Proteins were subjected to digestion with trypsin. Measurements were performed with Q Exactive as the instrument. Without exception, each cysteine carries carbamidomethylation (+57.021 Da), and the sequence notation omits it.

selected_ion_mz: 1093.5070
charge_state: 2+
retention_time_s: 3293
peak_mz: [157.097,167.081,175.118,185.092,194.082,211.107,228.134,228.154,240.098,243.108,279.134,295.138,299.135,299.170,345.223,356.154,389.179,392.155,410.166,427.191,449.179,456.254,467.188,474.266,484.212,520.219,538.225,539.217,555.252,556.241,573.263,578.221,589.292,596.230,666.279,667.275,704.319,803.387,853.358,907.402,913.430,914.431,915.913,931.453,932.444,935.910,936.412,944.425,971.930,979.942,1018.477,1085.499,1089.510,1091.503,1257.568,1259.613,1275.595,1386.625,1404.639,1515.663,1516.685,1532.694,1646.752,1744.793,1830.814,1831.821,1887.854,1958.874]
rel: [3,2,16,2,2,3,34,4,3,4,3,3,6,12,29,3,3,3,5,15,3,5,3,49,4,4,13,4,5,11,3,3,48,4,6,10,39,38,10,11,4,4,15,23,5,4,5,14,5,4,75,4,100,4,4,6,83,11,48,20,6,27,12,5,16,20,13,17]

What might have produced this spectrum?
VQAGPSNQEWASQVDDEGLR [near certain]

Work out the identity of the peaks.
mz,ion
175.118,y1
345.223,y3
474.266,y4
589.292,y5
704.319,y6
803.387,y7
931.453,y8
1018.477,y9
1089.510,y10
1275.595,y11
1404.639,y12
1532.694,y13
1830.814,y16
915.913,y16²⁺
1887.854,y17
944.425,y17²⁺
1958.874,y18
979.942,y18²⁺
228.134,b2
299.170,b3
456.254,y4-H2O
913.430,y8-H2O
1386.625,y12-H2O
1515.663,y13-NH3
907.402,y16-NH3²⁺
935.910,y17-NH3²⁺
211.107,b2-NH3
157.097,internal-PS-CO
167.081,internal-PS-H2O
185.092,internal-PS
243.108,internal-NQ
299.135,internal-PSN
356.154,internal-GPSN
427.191,internal-PSNQ
936.412,y17-NH3²⁺+i
1831.821,y16+i

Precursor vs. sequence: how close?
The error is -1.9 ppm relative to the theoretical m/z of 1093.5091.